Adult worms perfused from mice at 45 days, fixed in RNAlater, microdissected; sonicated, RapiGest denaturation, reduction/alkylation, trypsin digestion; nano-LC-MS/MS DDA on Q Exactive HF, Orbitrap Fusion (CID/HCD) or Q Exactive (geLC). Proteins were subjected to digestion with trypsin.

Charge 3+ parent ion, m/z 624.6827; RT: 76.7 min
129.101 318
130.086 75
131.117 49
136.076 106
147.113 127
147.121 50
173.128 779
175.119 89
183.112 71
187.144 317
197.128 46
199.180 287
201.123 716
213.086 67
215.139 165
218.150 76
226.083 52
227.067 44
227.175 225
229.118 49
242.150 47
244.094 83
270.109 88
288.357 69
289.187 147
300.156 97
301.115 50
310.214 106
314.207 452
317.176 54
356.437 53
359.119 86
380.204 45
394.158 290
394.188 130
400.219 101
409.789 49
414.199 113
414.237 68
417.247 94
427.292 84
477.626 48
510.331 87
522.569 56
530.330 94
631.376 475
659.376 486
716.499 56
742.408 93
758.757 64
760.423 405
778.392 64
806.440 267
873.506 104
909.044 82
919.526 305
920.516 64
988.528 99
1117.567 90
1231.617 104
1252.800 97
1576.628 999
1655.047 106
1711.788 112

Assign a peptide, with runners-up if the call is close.
SLLITINEDLETLQAAK
Probability: 99%

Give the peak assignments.
147.113 (y1) | 218.150 (y2) | 289.187 (y3) | 417.247 (y4) | 530.330 (y5) | 631.376 (y6) | 760.423 (y7) | 873.506 (y8) | 988.528 (y9) | 1117.567 (y10) | 1231.617 (y11) | 201.123 (b2) | 314.207 (b3) | 427.292 (b4) | 129.101 (y1-H2O) | 130.086 (y1-NH3) | 400.219 (y4-NH3) | 742.408 (y7-H2O) | 183.112 (b2-H2O) | 510.331 (b5-H2O) | 173.128 (a2) | 187.144 (int IT-CO) | 197.128 (int IT-H2O) | 199.180 (int LL-CO) | 215.139 (int IT) | 226.083 (int NE-H2O) | 227.175 (int LL) | 229.118 (int DL) | 242.150 (int LQ) | 244.094 (int NE) | 359.119 (int NED) | 414.237 (int TLQA)
Likely interfering peptide: INDAIKGPYFTGPDVSLADLILFPHLHR (5+, m/z 624.74): 175.119 (y1) | 414.199 (b4) | 659.376 (y5) | 806.440 (y6) | 919.526 (y7)